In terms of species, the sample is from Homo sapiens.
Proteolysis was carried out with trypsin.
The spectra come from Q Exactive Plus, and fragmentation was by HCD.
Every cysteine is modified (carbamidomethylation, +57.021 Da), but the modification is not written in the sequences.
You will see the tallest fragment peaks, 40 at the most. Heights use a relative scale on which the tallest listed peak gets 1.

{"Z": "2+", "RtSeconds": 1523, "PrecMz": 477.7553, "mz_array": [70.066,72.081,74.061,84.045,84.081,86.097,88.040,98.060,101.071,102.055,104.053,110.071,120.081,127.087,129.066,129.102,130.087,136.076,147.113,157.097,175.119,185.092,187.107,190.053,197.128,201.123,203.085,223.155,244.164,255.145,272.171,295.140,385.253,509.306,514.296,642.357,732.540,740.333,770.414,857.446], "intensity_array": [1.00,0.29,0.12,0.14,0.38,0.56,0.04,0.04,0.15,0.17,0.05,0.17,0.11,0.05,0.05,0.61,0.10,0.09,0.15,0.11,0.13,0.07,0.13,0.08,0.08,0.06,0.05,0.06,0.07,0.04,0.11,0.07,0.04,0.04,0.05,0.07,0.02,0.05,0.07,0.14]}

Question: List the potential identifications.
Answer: PSQQELPR - high, 99%

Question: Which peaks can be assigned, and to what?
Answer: 175.119 [y1+]; 272.171 [y2+]; 385.253 [y3+]; 514.296 [y4+]; 642.357 [y5+]; 770.414 [y6+]; 857.446 [y7+]; 185.092 [b2+]; 255.145 [y2-NH3+]; 295.140 [b3-H2O+]; 157.097 [a2+]; 70.066 [immonium P]; 84.045 [immonium E-H2O]; 86.097 [immonium L/I]; 101.071 [immonium Q]; 102.055 [immonium E]

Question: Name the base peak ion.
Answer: At m/z 70.066 the ion is immonium P, which denotes the immonium ion of proline.